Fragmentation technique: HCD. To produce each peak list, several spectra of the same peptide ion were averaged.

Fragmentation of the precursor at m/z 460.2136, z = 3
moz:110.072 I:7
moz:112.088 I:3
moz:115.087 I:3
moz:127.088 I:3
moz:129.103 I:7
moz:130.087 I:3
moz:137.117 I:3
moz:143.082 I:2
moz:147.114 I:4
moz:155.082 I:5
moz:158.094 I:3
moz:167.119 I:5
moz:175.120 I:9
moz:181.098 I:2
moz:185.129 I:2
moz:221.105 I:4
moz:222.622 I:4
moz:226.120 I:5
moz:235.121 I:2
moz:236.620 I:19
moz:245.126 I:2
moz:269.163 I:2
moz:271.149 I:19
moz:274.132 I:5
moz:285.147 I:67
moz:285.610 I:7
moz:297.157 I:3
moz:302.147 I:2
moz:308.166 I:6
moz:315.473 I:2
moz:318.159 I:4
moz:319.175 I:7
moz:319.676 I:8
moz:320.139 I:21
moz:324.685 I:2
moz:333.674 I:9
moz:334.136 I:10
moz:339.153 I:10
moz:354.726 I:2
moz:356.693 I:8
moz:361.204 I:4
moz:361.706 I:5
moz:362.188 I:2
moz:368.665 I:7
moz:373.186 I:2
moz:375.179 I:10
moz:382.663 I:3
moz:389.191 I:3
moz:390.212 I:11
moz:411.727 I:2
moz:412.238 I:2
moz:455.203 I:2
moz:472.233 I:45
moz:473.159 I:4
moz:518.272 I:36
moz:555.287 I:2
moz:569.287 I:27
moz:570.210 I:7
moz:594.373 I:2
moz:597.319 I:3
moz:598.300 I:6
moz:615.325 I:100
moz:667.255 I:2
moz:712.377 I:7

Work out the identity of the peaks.
615.33 → y7
285.15 → b6-H3PO4++
472.23 → b5-H3PO4
518.27 → y6
569.29 → b6-H3PO4
236.62 → b5-H3PO4++
390.21 → y4
334.14 → b6++
375.18 → b4-H3PO4
333.67 → b7-H3PO4++
175.12 → y1
356.69 → y8++
319.18 → y3
570.21 → b5
712.38 → y8
110.07 → H immonium
285.61 → b5++
308.17 → y7++
598.30 → y7-NH3
155.08 → b2
226.12 → internal PGA
274.13 → b3-H2O
473.16 → b4
297.16 → internal PGAA
597.32 → y7-H2O
158.09 → y1-NH3
112.09 → R-NH3 immonium
382.66 → b7++
115.09 → internal AA-CO
127.09 → a2
373.19 → y4-NH3
245.13 → y2-NH3
302.15 → y3-NH3
143.08 → internal AA
235.12 → internal PH

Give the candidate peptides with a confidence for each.
GPHT[Phospho]PPPPGAAGSR (prob. 0.99)

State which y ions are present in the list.
y1, y3, y4, y6, y7 and y8.

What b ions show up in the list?
b2, b4, b5, b6 and b7.